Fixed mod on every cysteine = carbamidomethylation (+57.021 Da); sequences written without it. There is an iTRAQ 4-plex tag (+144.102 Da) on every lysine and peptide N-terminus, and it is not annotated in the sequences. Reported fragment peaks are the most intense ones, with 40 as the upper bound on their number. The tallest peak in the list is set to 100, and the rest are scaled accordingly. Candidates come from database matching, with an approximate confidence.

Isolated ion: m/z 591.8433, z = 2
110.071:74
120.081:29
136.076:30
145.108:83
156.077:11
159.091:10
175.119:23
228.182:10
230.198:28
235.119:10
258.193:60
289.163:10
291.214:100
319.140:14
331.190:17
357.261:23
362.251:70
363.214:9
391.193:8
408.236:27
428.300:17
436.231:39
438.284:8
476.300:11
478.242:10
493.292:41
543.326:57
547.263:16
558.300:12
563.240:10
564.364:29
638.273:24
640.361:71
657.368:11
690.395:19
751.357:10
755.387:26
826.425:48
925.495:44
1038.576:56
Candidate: LVADFMAK (0.99)
Modified residues: only the fixed ones
Calculated mass: 1181.6722 Da
Precursor error: -0.1 ppm
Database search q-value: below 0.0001
Annotation:
291.214: y1
362.251: y2
493.292: y3
640.361: y4
755.387: y5
826.425: y6
925.495: y7
258.193: b1
357.261: b2
428.300: b3
543.326: b4
690.395: b5
230.198: a1
120.081: imm. F
145.108: whole tag

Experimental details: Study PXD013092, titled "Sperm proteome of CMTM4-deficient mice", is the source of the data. Sampled organism(s): Mus musculus. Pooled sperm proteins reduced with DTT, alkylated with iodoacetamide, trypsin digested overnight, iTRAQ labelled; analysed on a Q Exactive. Experimental condition: material: sperm; itraq mix: Cmtm4 knockout and wild type. The digest was prepared with trypsin. Data acquired on Q Exactive.